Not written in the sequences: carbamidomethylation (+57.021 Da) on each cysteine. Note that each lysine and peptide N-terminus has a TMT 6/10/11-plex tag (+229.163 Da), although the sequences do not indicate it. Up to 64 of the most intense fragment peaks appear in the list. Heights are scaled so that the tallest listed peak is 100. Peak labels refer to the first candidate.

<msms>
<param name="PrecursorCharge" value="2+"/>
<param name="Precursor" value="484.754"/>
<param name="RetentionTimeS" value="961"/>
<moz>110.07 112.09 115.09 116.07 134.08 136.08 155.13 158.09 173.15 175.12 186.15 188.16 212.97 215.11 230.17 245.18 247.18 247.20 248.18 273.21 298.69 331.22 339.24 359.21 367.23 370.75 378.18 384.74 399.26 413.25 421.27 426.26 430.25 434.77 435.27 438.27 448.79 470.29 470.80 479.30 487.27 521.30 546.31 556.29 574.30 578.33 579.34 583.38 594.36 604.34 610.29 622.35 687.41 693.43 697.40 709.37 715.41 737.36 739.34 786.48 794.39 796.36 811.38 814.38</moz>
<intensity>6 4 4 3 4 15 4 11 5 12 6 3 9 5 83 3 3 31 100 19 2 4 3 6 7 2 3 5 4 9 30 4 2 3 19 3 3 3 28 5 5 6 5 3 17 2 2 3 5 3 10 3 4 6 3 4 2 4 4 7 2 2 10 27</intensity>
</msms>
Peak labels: 175.12: y1, 610.29: y6, 359.21: b1, 430.25: b2, 487.27: b3, 574.30: b4, 737.36: b5, 794.39: b6, 158.09: y1-NH3, 215.11: y2-NH3, 378.18: y3-NH3, 556.29: b4-H2O, 331.22: a1, 546.31: a4, 709.37: a5, 112.09: imm. R-NH3, 136.08: imm. Y, 230.17: whole tag
Matches:
1) EAGSYGR (confidence 99%)
PTMs: only the fixed ones; Theoretical neutral mass: 967.4926 Da; Bonds covered: 6 of 6; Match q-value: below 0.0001; Measured neutral mass: 967.493 Da; Stretches of unproven order: none

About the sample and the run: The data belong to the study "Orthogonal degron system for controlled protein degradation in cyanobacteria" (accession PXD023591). The sample derives from Synechococcus elongatus PCC 7942 = FACHB-805. The peptides result from digestion with trypsin.